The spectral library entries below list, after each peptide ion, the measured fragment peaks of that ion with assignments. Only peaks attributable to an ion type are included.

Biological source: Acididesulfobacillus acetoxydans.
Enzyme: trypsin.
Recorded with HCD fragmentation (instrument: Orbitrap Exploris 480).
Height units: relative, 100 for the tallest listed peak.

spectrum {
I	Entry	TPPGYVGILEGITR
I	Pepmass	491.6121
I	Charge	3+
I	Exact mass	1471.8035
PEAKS
575.319,100 y5
446.276,76 y4
688.406,54 y6
785.422,51 b8
672.336,50 b7
102.056,17 imm(E)
175.120,16 y1
171.114,16 a2
516.250,14 b5
276.169,14 y2
767.418,10 b8-H2O
654.326,10 b7-H2O
415.202,10 int(PPGY)
644.346,10 a7
215.141,9 int(IT)
571.290,8 int(PPGYVG)
243.135,8 int(LE)
344.703,7 y6++
155.083,7 int(PG)
}
Probability: 99%

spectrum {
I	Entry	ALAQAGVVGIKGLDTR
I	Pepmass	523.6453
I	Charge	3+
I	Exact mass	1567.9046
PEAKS
157.135,100 a2
276.169,78 y2
185.130,56 b2
859.511,51 y8
692.902,47 y14++
593.356,45 y12++
175.121,39 y1
958.574,29 y9
557.833,28 y11++
689.394,21 y6
657.386,20 y13++
561.303,15 y5
479.791,11 y9++
228.134,11 int(AGV)
}
Probability: 99%